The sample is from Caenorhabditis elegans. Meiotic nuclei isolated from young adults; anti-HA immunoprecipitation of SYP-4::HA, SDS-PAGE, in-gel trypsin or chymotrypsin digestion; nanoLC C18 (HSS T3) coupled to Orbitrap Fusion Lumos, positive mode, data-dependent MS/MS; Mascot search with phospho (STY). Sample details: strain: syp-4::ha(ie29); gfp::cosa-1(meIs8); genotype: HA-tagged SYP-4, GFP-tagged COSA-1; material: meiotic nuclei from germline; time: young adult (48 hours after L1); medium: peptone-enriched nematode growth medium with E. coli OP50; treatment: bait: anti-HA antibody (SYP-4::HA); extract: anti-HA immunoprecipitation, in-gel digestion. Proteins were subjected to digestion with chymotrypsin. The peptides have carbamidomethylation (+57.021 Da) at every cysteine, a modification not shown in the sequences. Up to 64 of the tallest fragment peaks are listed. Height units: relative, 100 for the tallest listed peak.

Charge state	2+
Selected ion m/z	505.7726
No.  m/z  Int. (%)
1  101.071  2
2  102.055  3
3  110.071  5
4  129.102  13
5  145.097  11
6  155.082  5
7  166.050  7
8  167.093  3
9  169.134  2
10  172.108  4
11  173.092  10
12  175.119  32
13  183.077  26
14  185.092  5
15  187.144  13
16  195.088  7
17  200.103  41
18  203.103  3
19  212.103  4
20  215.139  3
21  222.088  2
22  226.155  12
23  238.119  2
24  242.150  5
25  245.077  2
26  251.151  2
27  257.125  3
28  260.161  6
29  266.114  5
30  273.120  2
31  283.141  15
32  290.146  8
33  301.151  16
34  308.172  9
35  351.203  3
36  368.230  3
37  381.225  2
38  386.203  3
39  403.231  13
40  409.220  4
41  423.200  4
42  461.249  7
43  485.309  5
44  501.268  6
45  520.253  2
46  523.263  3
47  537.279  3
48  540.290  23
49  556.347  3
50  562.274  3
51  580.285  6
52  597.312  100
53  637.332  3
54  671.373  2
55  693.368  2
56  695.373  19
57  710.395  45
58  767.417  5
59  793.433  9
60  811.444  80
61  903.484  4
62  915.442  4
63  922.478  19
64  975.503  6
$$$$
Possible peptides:
- AQTIGHLDR - 99%
Calculated monoisotopic mass: 1009.5305 Da
Precursor mass error: +0.2 ppm
Matched intensity: 75%
Organism: Caenorhabditis elegans
Termini: one end was not made by the enzyme
Order not shown by the fragments: A1-Q2
Peak identities: 175.119 (y1), 290.146 (y2), 403.231 (y3), 540.290 (y4), 597.312 (y5), 710.395 (y6), 811.444 (y7), 200.103 (b2), 301.151 (b3), 273.120 (y2-17), 386.203 (y3-17), 523.263 (y4-17), 580.285 (y5-17), 693.368 (y6-17), 793.433 (y7-18), 922.478 (y8-17), 461.249 (y8-18^2+), 183.077 (b2-17), 283.141 (b3-18), 172.108 (a2), 167.093 (int(GH-28)), 187.144 (int(TI-28)), 195.088 (int(GH)), 215.139 (int(TI)), 251.151 (int(HL)), 308.172 (int(IGH)), 409.220 (int(TIGH)), 423.200 (int(GHLD)), 101.071 (imm Q), 110.071 (imm H)